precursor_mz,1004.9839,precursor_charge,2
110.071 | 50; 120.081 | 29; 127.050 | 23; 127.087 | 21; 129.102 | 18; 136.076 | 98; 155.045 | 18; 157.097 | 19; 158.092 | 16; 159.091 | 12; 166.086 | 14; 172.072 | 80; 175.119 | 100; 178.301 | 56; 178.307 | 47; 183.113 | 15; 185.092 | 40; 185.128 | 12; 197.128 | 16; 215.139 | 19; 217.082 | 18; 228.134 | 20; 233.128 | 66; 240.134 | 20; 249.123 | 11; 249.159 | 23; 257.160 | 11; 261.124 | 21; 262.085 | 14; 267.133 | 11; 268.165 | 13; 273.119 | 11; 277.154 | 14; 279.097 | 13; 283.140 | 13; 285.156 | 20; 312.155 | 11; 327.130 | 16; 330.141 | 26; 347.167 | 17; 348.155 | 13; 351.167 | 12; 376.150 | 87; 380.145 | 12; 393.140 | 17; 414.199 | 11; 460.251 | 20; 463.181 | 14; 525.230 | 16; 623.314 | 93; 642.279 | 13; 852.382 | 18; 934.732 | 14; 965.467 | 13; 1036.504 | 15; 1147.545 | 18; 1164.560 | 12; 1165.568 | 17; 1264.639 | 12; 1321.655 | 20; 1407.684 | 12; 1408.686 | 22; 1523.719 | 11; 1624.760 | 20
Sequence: GNLTTDSGVQALNDYLGDR (confident)
Formula: C83H133N25O33; Protein's organism: Scylla paramamosain; Order not shown by the fragments: G1-N2, T4-D6, S7-V9, N13-D14, G17-D18
Matched peaks: 136.076: Y immonium, 155.045: b2-NH3, 158.092: y1-NH3, 172.072: b2, 175.119: y1, 257.160: a3, 273.119: y2-NH3, 285.156: b3, 330.141: y3-NH3, 347.167: y3, 393.140: int(NDY), 414.199: int(ALND), 460.251: y4, 623.314: y5, 852.382: y7, 965.467: y8, 1036.504: y9, 1147.545: y10-NH3, 1164.560: y10, 1407.684: y13

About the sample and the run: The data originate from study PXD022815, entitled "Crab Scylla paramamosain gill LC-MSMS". Species of origin: Scylla paramamosain. Protease used: trypsin. Data were collected with HCD fragmentation on Orbitrap Fusion Lumos.